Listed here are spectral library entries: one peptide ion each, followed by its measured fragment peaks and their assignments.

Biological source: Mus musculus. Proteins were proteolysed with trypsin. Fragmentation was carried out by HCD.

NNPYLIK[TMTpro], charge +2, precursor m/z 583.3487
136.08 = 72 = imm(Y)
142.06 = 26
159.09 = 14
167.05 = 34
170.06 = 20
184.07 = 119
195.04 = 57
195.08 = 11
199.18 = 11
201.10 = 27 = a2
212.07 = 119 = b2-NH3
212.10 = 13 = int NP
222.09 = 10
229.09 = 215 = b2
230.17 = 25
232.18 = 17
233.13 = 384 = int PY-CO
233.18 = 28
249.16 = 26 = int YL-CO
261.12 = 386 = int PY
264.10 = 15
267.11 = 11
277.15 = 24 = int YL
292.09 = 24
297.16 = 14
305.21 = 31 = cleaved tag
309.12 = 105 = b3-NH3
313.12 = 13
326.15 = 132 = b3
341.11 = 16
346.21 = 14
347.13 = 28
357.16 = 20
358.14 = 14
374.21 = 228 = int PYL
375.17 = 32 = int NPY
385.15 = 15
388.29 = 21
420.24 = 574
427.16 = 40
444.19 = 74
450.32 = 15
451.32 = 859 = y1
455.16 = 44
459.30 = 33
461.21 = 79 = a4
461.30 = 12
469.31 = 227 = y5^2
472.18 = 149 = b4-NH3
487.29 = 36 = int PYLI
488.25 = 27 = int NPYL
489.21 = 73 = b4
540.25 = 11
546.39 = 10 = y2-H2O
555.31 = 235
557.27 = 28
563.40 = 17
564.40 = 999 = y2
568.24 = 28
574.30 = 22 = a5
574.39 = 10
574.84 = 32 = precursor-NH3^2
585.27 = 87 = b5-NH3
602.29 = 43 = b5
659.48 = 13 = y3-H2O
675.40 = 12
677.49 = 662 = y3
698.35 = 24 = b6-NH3
715.38 = 14 = b6
840.55 = 242 = y4
937.60 = 324 = y5
1062.61 = 11
Confidence: 98%

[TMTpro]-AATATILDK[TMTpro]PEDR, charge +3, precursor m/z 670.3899
136.08 = 91
147.08 = 84
175.12 = 607 = y1
188.12 = 53
200.10 = 49
212.10 = 41
218.11 = 44
230.17 = 132
232.18 = 52
275.13 = 59
281.18 = 59
282.11 = 67
290.15 = 245 = y2
300.12 = 216
305.21 = 100 = cleaved tag
321.21 = 144
322.19 = 83
338.21 = 43
348.26 = 46 = a1
349.16 = 57
358.72 = 53
371.16 = 120
376.25 = 189 = b1
388.29 = 69
394.24 = 73
431.25 = 67
433.27 = 98
447.29 = 105 = b2
451.32 = 501
459.25 = 123
474.28 = 72
474.78 = 999 = y5^2
499.22 = 91 = y4-NH3
516.24 = 269 = y4
520.31 = 51
532.29 = 43 = y6^2
538.76 = 42
548.34 = 112 = b3
550.39 = 274
566.82 = 117
574.28 = 164
619.37 = 149 = b4
633.39 = 48
648.36 = 172
652.40 = 49
655.71 = 50
661.42 = 124 = int LDK[TMTpro]
662.35 = 62
664.39 = 90 = precursor-H2O^3
678.45 = 150
695.90 = 65 = y9^2
702.41 = 96 = b5-H2O
720.42 = 246 = b5
747.46 = 273 = b9^2
749.48 = 190
774.43 = 68 = int DK[TMTpro]PE
776.40 = 61
777.41 = 696
781.94 = 68 = y11^2
785.43 = 40
787.41 = 64
788.41 = 109
790.42 = 50
791.42 = 58
792.42 = 74
793.43 = 111
815.50 = 69 = b6-H2O
817.46 = 107 = y12^2
833.50 = 119 = b6
852.98 = 79
860.51 = 102 = b11^2
890.50 = 110
916.01 = 79
918.02 = 281 = b12^2
924.02 = 143
924.51 = 412
925.01 = 746
926.52 = 607
939.51 = 68
946.59 = 82 = b7
948.54 = 294 = y5
1061.62 = 584 = b8
1063.57 = 164 = y6
1076.52 = 71
1147.56 = 234
1176.65 = 201 = y7
1260.64 = 69
1289.74 = 88 = y8
1331.68 = 56
1390.79 = 100 = y9
1461.82 = 87 = y10
1562.88 = 80 = y11
1633.92 = 58 = y12
1679.91 = 40
1686.88 = 71
1688.88 = 122
1692.90 = 63
1694.90 = 85
1696.91 = 101
1698.92 = 157
Confidence: 99%

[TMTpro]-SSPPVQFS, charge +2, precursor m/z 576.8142
120.08 = 999 = imm(F)
120.09 = 18
147.85 = 12
160.18 = 15
169.13 = 49 = int PV-CO
185.09 = 16 = int SP
186.09 = 17
197.13 = 20 = int PV
230.13 = 54
230.17 = 15
231.11 = 90
235.11 = 83 = y2-H2O
246.39 = 12
248.14 = 81 = int QF-CO
253.12 = 328 = y2
256.66 = 12
257.16 = 22
258.12 = 26
259.11 = 34
265.67 = 17
266.19 = 35
274.67 = 220
276.13 = 38 = int QF
279.66 = 82
280.17 = 102
288.67 = 286
294.18 = 31 = int PPV
298.02 = 13
305.21 = 20 = cleaved tag
307.67 = 15
311.21 = 17
325.19 = 55 = int PVQ
328.69 = 16
337.20 = 164
341.89 = 12
345.16 = 28
346.14 = 84
363.17 = 118 = y3-H2O
364.25 = 19 = a1
373.23 = 40
381.18 = 25 = y3
382.18 = 29
386.73 = 26
387.23 = 58
392.25 = 133 = b1
395.25 = 18
422.24 = 111 = int PPVQ
436.36 = 12
437.26 = 29
440.25 = 12
441.25 = 31
445.85 = 13
450.76 = 20
451.26 = 92
451.28 = 29 = a2
451.32 = 33
461.27 = 322 = b2-H2O
479.28 = 866 = b2
501.79 = 28
502.29 = 15
509.27 = 13
510.80 = 24
514.33 = 29
515.79 = 23
524.79 = 64
546.32 = 19
558.32 = 53 = b3-H2O
614.32 = 17
645.39 = 15 = a4
646.39 = 27
666.80 = 15
673.39 = 17 = b4
674.35 = 32 = y6
675.35 = 48
676.39 = 15
738.38 = 22
744.46 = 141 = a5
745.46 = 220
772.45 = 476 = b5
773.45 = 755
787.93 = 15
789.48 = 54
790.48 = 78
872.52 = 33 = a6
873.52 = 77
897.49 = 13
900.51 = 227 = b6
901.44 = 25
901.51 = 543
Confidence: 95%